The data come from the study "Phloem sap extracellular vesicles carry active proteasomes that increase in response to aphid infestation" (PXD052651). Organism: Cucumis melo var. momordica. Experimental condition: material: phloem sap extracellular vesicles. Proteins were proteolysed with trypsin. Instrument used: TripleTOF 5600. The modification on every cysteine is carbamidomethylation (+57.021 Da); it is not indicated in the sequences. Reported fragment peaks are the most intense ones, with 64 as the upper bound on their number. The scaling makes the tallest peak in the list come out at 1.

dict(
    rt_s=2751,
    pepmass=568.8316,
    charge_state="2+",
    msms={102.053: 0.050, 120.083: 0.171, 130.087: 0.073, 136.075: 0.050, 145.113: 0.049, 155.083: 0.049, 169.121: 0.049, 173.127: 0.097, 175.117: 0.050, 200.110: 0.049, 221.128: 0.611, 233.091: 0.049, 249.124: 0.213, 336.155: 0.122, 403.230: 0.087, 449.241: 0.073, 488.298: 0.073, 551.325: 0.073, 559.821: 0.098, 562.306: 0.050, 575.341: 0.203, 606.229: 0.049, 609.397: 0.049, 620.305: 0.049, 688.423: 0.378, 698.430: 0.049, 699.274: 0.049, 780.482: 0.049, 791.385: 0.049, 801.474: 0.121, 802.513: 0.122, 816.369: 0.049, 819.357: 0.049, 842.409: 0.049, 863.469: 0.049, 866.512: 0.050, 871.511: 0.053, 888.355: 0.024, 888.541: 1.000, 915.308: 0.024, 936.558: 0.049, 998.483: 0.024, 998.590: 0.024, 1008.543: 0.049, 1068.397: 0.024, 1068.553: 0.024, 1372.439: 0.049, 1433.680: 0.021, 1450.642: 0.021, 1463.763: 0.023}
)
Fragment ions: 120.083 -> Imm-F; 130.087 -> y1-NH3; 221.128 -> a2; 249.124 -> b2; 336.155 -> b3; 449.241 -> b4; 559.821 -> precursor-H2O++; 575.341 -> y5; 688.423 -> y6; 871.511 -> y8-NH3; 888.541 -> y8
Possible peptides: {"TFSLLSLLDK": 0.99}
PTMs: none; Matched intensity: 60%; Bond coverage: 4 of 9; Protein match: 5-methyltetrahydropteroyltriglutamate--homocysteine S-methyltransferase (E5676_scaffold352G006980, A0A5D3DPF4); Location: 174-183; Organism: Cucumis melo; Observed mass: 1135.649 Da; Residues the ladder does not order: T1-F2, S6-K10